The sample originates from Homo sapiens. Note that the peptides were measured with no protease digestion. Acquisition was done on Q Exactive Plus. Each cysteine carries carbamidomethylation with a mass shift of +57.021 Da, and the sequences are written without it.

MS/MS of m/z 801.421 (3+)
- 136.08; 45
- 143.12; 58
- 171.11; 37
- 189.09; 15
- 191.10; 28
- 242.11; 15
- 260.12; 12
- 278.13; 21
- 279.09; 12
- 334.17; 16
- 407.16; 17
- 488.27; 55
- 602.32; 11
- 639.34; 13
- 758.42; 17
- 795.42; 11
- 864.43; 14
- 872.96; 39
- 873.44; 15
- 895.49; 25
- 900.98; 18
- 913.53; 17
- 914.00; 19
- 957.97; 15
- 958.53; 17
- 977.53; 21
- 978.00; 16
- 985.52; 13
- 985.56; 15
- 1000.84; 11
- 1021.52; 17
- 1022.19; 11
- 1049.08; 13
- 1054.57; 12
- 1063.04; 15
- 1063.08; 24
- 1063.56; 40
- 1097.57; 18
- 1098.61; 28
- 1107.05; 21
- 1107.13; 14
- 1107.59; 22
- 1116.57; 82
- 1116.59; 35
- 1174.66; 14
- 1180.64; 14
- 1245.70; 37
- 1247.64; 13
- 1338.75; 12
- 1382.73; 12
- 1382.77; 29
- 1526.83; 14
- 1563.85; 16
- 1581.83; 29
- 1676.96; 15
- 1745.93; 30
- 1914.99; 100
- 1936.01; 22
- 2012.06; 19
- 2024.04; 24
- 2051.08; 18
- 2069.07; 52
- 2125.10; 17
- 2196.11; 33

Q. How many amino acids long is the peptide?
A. It contains 23 residues.

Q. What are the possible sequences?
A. AVYDQSATALHFLGRVANPLSTA 0.99

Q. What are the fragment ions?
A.
136.08 Y immonium
143.12 a(2)
171.11 b(2)
189.09 int(ST)
191.10 y(2)
260.12 y(3)-18
278.13 y(3)
334.17 b(3)
407.16 int(YDQ)
488.27 y(5)
602.32 y(6)
795.42 precursor-18^3
900.98 b(17)^2
977.53 y(19)^2
985.52 y(10)
1054.57 b(20)-17^2
1063.08 b(20)^2
1097.57 b(21)-18^2
1098.61 y(11)
1116.57 y(21)^2
1245.70 y(12)
1382.77 y(13)
1914.99 b(18)
1936.01 y(19)-18
2012.06 b(19)
2051.08 y(20)-18
2069.07 y(20)
2125.10 b(20)

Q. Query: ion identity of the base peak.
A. The peak at m/z 1914.99 comes from b(18), that is, the first 18 residues (AVYDQSATALHFLGRVAN), charge 1+.

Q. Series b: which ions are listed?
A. b2, b3, b17, b18, b19 and b20.

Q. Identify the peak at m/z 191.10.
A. The peak at m/z 191.10 is y(2): the last 2 residues (TA), charge 1+.

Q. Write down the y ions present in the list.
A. y2, y3, y5, y6, y10, y11, y12, y13, y19, y20 and y21.